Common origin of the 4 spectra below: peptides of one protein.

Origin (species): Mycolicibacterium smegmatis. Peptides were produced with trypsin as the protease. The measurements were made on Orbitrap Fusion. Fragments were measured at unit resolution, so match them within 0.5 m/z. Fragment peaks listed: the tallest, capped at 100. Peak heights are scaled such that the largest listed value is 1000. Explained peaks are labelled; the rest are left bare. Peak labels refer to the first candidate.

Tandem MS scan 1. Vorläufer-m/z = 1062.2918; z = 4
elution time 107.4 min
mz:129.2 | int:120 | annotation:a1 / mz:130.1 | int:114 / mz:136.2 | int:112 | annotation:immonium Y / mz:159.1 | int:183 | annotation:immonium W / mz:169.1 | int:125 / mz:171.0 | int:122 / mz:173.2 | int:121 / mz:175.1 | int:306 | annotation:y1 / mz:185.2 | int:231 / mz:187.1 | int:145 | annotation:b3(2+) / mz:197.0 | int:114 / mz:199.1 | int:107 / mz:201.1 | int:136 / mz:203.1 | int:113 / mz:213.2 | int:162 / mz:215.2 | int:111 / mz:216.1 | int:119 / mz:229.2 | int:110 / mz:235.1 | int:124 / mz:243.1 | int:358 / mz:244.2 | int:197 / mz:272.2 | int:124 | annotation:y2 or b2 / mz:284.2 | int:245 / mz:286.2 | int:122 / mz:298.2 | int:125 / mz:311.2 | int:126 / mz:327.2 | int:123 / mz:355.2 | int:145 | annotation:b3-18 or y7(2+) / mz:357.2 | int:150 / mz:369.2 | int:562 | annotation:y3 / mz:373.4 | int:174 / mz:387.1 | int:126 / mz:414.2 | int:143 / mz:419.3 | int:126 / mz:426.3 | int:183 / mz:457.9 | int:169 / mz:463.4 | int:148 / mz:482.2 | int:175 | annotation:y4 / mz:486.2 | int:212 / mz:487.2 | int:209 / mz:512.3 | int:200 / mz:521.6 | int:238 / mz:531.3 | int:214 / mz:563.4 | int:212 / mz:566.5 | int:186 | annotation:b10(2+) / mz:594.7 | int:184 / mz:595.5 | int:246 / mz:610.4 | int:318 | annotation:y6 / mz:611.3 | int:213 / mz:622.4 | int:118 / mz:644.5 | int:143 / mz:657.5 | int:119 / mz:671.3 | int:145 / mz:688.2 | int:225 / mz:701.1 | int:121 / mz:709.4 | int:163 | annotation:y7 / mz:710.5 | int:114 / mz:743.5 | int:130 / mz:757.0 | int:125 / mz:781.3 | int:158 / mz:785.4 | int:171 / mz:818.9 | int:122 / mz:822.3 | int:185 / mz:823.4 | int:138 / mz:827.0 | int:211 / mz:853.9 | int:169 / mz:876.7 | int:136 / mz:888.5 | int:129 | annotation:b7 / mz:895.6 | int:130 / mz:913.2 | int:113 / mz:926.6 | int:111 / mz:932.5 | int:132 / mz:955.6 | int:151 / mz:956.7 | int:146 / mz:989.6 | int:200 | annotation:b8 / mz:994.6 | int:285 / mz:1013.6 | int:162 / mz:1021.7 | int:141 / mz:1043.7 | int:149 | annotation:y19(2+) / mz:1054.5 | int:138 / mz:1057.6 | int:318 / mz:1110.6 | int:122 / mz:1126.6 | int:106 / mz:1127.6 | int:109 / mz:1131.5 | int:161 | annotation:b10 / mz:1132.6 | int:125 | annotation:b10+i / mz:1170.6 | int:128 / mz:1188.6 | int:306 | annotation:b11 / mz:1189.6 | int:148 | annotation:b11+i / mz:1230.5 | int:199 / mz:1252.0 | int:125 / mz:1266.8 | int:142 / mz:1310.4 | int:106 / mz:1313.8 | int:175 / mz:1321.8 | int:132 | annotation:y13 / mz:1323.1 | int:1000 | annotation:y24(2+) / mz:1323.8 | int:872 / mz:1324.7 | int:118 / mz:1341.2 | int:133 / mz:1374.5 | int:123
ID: RDTWESLTAAGLDSVPVNTFSYYDHVLDTAVLVGALPPR
Estimated confidence: 99%

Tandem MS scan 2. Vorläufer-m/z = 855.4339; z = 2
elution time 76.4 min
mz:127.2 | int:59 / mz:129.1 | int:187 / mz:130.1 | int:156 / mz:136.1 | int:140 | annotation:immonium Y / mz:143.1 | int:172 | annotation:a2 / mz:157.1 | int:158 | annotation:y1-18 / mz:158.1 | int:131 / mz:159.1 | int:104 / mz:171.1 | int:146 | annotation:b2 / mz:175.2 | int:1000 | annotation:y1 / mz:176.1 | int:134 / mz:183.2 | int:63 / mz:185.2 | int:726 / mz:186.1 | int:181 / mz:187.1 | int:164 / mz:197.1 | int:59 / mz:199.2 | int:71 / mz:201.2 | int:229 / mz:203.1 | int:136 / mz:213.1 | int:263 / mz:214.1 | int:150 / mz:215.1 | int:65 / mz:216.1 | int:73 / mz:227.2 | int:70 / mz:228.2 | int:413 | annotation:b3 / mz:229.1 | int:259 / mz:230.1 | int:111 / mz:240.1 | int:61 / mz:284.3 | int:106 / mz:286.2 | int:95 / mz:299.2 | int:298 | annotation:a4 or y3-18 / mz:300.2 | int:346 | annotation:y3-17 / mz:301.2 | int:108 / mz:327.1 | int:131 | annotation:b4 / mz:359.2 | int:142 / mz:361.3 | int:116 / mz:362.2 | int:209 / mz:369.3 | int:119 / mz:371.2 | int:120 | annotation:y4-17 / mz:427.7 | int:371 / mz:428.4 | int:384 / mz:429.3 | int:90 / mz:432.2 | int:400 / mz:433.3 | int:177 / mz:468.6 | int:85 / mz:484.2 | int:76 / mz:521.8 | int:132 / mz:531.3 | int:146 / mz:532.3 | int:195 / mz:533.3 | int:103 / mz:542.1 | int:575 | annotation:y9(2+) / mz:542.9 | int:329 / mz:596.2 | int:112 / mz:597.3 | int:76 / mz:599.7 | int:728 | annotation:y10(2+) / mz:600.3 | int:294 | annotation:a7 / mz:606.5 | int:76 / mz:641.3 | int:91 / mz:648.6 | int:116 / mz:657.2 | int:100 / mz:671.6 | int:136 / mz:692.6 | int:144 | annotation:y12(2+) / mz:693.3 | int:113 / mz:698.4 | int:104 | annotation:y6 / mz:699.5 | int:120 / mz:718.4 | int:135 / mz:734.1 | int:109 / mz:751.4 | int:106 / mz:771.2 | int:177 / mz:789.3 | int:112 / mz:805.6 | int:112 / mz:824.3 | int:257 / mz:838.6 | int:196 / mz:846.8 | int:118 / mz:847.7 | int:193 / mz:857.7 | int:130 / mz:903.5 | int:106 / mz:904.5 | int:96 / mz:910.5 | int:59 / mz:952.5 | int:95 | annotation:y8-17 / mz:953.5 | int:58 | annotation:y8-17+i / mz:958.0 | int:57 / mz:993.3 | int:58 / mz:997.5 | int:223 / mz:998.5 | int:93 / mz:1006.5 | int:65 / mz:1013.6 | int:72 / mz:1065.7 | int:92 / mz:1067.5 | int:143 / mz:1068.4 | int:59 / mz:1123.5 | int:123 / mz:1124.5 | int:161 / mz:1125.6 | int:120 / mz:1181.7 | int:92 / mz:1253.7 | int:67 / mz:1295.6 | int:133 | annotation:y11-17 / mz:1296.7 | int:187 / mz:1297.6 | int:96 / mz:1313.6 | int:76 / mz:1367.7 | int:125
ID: VAGVADDLDRYFAAAR
Estimated confidence: 99%

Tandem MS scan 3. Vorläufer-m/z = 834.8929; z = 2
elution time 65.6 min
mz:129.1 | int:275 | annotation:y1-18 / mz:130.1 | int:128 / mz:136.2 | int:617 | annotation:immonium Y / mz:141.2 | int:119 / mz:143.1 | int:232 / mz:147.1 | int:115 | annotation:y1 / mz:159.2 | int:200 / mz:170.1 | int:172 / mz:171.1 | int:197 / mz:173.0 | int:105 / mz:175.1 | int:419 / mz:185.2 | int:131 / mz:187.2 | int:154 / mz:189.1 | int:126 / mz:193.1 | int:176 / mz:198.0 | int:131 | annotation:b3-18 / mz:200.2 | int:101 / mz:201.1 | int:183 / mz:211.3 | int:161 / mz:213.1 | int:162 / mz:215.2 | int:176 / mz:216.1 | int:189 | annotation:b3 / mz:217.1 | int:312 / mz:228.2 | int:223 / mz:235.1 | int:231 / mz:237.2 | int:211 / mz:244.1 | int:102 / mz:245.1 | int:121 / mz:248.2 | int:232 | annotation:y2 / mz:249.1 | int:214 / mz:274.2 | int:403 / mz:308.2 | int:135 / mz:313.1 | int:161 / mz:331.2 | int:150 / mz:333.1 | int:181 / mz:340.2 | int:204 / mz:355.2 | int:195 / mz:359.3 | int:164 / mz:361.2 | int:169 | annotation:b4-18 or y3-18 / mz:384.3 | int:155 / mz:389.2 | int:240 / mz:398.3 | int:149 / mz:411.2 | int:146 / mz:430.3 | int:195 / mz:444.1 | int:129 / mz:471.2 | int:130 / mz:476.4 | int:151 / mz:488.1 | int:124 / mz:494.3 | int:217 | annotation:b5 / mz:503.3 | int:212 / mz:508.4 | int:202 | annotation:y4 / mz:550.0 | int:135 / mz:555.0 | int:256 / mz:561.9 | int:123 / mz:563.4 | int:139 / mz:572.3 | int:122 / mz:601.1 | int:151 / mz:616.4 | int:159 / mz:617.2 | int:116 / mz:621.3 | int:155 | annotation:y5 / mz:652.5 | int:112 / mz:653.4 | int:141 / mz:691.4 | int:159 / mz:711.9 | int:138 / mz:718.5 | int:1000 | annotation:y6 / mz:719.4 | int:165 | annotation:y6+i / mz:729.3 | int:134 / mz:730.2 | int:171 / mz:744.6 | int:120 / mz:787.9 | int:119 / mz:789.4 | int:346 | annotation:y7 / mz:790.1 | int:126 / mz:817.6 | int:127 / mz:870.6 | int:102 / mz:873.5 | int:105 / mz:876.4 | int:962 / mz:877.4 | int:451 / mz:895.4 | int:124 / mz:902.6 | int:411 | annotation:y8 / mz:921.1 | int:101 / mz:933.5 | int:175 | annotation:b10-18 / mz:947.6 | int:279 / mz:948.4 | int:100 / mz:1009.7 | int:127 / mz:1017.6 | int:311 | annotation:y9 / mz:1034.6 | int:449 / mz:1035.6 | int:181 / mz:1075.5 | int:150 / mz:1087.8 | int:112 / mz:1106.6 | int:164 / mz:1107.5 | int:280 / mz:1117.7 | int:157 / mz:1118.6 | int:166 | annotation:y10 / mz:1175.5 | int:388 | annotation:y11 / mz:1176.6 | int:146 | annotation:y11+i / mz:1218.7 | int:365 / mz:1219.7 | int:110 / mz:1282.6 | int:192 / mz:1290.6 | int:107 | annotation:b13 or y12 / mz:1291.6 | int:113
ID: GGTYDGTDIAPLEMTK
Estimated confidence: 98%

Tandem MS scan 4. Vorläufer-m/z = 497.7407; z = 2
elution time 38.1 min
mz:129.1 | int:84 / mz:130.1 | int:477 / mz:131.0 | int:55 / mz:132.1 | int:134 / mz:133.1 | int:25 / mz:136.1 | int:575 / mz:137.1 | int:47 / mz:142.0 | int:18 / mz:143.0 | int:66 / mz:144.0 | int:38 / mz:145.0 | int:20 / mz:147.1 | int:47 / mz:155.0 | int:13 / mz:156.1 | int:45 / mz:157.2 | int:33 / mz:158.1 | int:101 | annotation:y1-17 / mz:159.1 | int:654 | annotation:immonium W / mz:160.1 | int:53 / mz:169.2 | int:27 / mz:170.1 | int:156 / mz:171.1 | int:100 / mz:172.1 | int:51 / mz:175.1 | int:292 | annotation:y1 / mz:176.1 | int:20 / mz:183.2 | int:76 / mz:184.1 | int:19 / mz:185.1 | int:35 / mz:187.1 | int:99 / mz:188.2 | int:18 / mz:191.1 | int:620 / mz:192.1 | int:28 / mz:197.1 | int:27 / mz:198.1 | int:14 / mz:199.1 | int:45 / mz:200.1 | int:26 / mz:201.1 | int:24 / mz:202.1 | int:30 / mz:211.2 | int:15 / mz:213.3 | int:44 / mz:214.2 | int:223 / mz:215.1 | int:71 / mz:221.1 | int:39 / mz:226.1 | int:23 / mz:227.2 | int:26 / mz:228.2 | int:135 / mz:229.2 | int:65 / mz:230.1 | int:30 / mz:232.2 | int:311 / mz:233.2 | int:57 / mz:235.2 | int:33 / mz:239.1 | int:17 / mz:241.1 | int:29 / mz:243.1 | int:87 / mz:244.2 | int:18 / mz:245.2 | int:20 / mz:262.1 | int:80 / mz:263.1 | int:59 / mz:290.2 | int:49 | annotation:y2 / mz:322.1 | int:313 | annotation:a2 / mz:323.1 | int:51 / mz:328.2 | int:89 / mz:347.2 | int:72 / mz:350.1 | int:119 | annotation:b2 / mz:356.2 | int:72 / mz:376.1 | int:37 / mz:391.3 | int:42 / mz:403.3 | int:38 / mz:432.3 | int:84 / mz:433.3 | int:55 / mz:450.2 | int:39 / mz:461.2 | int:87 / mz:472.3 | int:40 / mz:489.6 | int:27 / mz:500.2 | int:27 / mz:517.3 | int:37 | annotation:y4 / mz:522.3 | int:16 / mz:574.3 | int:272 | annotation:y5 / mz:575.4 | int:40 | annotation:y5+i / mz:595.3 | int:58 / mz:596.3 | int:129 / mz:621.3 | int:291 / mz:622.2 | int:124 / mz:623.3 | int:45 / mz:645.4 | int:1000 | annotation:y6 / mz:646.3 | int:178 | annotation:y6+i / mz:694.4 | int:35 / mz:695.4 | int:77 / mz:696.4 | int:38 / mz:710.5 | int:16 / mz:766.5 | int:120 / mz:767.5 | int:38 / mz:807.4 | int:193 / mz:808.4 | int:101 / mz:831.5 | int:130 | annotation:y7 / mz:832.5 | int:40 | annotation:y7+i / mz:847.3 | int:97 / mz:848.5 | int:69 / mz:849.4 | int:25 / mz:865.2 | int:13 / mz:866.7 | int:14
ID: YWAGNLDR
Estimated confidence: 99%

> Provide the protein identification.
5-methyltetrahydropteroyltriglutamate--homocysteine methyltransferase (metE, A0R6Q9).

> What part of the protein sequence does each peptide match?
YWAGNLDR (40-47), RDTWESLTAAGLDSVPVNTFSYYDHVLDTAVLVGALPPR (59-97), VAGVADDLDRYFAAAR (98-113), GGTYDGTDIAPLEMTK (114-129).

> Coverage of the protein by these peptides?
They cover 10% of the protein, 79 of its 771 residues.